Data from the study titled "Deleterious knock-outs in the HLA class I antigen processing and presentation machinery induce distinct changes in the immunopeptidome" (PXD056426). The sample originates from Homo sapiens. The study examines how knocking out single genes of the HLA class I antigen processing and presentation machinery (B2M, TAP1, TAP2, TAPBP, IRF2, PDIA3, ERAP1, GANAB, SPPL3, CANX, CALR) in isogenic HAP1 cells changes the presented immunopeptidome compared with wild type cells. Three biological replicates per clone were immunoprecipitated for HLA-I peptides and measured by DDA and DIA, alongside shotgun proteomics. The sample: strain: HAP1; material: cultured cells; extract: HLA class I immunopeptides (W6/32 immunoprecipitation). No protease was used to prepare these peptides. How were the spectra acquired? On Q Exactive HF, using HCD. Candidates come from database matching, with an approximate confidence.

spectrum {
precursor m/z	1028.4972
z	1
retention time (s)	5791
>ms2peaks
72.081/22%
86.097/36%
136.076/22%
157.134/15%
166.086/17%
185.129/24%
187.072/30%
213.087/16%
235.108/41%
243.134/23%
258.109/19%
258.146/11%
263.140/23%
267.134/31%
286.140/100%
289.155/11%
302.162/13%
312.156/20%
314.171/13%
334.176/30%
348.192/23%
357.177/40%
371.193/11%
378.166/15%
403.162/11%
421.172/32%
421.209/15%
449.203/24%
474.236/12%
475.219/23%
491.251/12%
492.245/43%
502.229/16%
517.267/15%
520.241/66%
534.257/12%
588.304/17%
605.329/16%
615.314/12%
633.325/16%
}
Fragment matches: 166.086 [y1]; 267.134 [y2]; 187.072 [b2]; 286.140 [b3]; 449.203 [b4]; 520.241 [b5]; 633.325 [b6]; 378.166 [y3-H2O]; 491.251 [y4-H2O]; 502.229 [b5-H2O]; 615.314 [b6-H2O]; 258.146 [a3]; 421.209 [a4]; 492.245 [a5]; 605.329 [a6]; 157.134 [int. AI-CO]; 185.129 [int. AI]; 235.108 [int. YA]; 243.134 [int. IE]; 263.140 [int. VY]; 314.171 [int. AIE]; 334.176 [int. VYA]; 348.192 [int. YAI]; 72.081 [imm V]; 86.097 [imm L/I]; 136.076 [imm Y]
Best candidate: GEVYAIETF - confident
Mass error: +3.6 ppm | Intensity explained: 73% | Bond coverage: 7 of 8 | Protein: Methionine aminopeptidase 2 (METAP2, P50579) | Measured neutral mass: 1027.490 Da | Order taken from the database: G1-E2